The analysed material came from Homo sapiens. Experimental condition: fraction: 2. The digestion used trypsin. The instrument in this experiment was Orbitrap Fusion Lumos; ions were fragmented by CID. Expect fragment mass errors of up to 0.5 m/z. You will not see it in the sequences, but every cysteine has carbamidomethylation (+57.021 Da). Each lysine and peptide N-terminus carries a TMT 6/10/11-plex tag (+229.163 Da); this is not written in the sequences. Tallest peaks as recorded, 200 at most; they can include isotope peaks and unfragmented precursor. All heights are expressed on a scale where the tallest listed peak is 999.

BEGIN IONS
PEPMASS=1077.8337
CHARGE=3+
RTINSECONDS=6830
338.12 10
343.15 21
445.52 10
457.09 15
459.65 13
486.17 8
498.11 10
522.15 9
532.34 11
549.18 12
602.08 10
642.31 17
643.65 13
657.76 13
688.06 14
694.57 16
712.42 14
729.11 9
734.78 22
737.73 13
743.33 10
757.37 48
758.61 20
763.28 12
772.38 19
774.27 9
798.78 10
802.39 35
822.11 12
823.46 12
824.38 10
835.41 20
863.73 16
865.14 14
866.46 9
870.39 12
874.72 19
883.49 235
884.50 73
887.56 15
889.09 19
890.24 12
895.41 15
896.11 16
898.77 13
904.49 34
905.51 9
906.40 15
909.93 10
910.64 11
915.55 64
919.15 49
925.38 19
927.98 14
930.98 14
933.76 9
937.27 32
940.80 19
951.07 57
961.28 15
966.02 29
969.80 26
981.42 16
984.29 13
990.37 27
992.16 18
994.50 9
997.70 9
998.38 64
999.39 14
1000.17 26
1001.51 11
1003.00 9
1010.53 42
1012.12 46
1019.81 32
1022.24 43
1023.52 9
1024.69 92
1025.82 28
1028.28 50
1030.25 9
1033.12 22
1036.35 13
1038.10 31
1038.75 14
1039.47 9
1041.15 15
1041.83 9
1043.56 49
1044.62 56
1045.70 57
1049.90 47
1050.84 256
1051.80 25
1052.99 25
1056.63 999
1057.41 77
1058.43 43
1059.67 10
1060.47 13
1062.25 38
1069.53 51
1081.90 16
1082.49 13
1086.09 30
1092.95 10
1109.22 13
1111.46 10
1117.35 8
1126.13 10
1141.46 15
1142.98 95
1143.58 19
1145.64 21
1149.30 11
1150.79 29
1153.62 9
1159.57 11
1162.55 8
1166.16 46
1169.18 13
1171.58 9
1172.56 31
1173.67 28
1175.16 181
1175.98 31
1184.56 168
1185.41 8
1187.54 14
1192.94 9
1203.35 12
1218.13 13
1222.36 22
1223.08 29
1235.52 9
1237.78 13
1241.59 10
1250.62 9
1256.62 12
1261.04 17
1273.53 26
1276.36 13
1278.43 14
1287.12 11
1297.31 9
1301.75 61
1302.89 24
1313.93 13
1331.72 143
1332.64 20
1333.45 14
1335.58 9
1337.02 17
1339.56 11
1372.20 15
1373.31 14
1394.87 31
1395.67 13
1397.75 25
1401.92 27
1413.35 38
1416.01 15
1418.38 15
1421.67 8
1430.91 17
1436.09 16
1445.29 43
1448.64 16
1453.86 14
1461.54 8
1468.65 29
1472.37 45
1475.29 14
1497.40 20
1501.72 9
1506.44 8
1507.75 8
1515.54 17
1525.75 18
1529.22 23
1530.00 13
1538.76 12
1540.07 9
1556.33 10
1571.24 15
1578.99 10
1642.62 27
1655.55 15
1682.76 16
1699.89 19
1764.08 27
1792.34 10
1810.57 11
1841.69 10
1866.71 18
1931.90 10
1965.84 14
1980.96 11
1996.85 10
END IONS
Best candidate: ITPFNLQEEM(ox)EEGHFDADGNYFLNR
Estimated confidence: 99%
Not ruled out: none
Modifications: oxidation on M10
Molecular formula: C140[13C]4H208N35[15N]O47S
Theoretical neutral mass: 3230.4818 Da
Precursor error: -0.8 ppm
Share of listed intensity explained: 29%
Backbone bonds with an ion: 15 of 24
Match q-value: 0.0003
Organism: Homo sapiens
Precursor neutral mass: 3230.479 Da
Order taken from the database: P3-N5, M10-G13, G19-L23
Labelled peaks: 343.15 is b1, 734.78 is y12(2+), 802.39 is b5, 883.49 is y7, 884.50 is y7 M+1, 915.55 is b6, 951.07 is b14(2+), 966.02 is y16(2+), 998.38 is y8, 999.39 is y8 M+1, 1024.69 is b15(2+), 1043.56 is b7, 1069.53 is y9, 1086.09 is y18-H2O(2+), 1166.16 is b18-H2O(2+), 1172.56 is b8, 1173.67 is b8 M+1, 1175.16 is b18(2+), 1184.56 is y10, 1185.41 is y10 M+1, 1301.75 is b9, 1302.89 is b9 M+1, 1331.72 is y11, 1332.64 is y11 M+1, 1394.87 is y23(2+), 1445.29 is y24(2+), 1468.65 is y12, 1472.37 is b23(2+), 1529.22 is b24(2+)